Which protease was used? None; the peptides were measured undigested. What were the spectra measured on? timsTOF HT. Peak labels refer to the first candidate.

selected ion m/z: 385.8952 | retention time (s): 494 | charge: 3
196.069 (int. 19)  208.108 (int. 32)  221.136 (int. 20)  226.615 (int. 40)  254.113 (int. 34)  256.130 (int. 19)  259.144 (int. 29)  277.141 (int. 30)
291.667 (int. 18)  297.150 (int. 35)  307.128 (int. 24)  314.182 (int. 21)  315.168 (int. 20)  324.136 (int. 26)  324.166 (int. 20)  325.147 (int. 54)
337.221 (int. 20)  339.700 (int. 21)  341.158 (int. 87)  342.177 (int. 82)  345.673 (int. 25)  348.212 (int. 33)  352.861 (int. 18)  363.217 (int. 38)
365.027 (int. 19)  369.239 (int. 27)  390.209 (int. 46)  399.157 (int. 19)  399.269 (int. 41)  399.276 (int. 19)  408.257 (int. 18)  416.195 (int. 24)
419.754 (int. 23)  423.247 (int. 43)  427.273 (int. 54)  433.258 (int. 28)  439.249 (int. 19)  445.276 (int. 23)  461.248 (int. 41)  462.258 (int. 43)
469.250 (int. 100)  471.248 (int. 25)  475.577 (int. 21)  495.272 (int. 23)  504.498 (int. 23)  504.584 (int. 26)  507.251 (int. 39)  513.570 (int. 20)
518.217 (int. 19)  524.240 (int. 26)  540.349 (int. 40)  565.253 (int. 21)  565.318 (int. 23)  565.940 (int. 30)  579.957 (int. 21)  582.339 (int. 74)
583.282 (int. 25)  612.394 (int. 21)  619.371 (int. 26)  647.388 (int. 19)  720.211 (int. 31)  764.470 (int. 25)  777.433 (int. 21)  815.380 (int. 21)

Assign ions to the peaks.
469.25 y4
341.16 y3
582.34 y5
390.21 b3
461.25 b4
226.62 y4-NH3^2
348.21 y6^2
259.14 b2-NH3
324.14 y3-NH3
565.32 y5-NH3
314.18 KNA internal
339.70 y6-NH3^2
408.26 b7^2
291.67 y5^2

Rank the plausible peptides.
FKNAIIKNAH - secure, 98%